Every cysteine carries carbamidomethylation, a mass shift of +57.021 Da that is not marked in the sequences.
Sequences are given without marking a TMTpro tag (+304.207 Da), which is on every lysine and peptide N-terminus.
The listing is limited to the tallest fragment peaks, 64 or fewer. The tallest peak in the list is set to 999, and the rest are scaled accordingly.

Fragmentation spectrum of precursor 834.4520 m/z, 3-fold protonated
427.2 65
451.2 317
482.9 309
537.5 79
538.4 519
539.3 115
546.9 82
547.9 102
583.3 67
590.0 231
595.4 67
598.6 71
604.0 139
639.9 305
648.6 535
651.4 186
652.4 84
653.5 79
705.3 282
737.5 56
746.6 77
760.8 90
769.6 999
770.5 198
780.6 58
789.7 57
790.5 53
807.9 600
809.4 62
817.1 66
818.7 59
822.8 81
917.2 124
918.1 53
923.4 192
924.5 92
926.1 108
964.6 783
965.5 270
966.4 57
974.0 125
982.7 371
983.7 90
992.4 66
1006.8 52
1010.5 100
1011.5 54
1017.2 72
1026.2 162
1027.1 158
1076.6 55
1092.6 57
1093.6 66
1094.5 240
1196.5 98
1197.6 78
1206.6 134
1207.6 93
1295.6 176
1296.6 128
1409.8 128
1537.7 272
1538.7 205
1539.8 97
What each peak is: 451.2: y1 +K; 538.4: y2 +S; 651.4: y3 +L; 964.6: y6 +PSE; 482.9: y6^2; 1092.6: y7 +Q; 546.9: y7^2; 1206.6: y8 +N; 604.0: y8^2; 746.6: y10^2 +WV; 789.7: y11^2 +S; 923.4: b5; 1010.5: b6 +S; 1196.5: b7 +W; 1295.6: b8 +V; 648.6: b8^2; 1409.8: b9 +N; 705.3: b9^2; 1537.7: b10 +Q; 769.6: b10^2; 926.1: b13^2 +PSE; 982.7: b14^2 +L; 1026.2: b15^2 +S; 992.4: b6-H2O; 917.2: b13-H2O^2; 1017.2: b15-H2O^2; 539.3: y2 iso1; 652.4: y3 iso1; 924.5: b5 iso1; 965.5: y6 iso1; 1011.5: b6 iso1; 1197.6: b7 iso1; 1207.6: y8 iso1; 1296.6: b8 iso1; 1538.7: b10 iso1
Candidate: TMSLWSWVNQPSELSK (0.99)
Formula: C101[13C]14H179N23[15N]4O32S | Monoisotopic mass: 2500.3281 Da | Precursor error: +2.4 ppm | From protein: Myotubularin-related protein 9 (MTMR9, Q96QG7) | Position in protein: 454-469 | Organism: Homo sapiens | Stretches of unproven order: T1-W5, P11-E13

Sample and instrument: Species of origin: Homo sapiens. Experimental condition: material: retina (macular punch inferior to fovea); mixed in multiplex: post-mortem interval 12 h and 18 h, 7 donors; fraction: high pH fraction 35% acetonitrile. Protease used: trypsin. Instrument used: Orbitrap Eclipse. Fragmentation used: CID. MS2 resolution: low (0.5 m/z tolerance).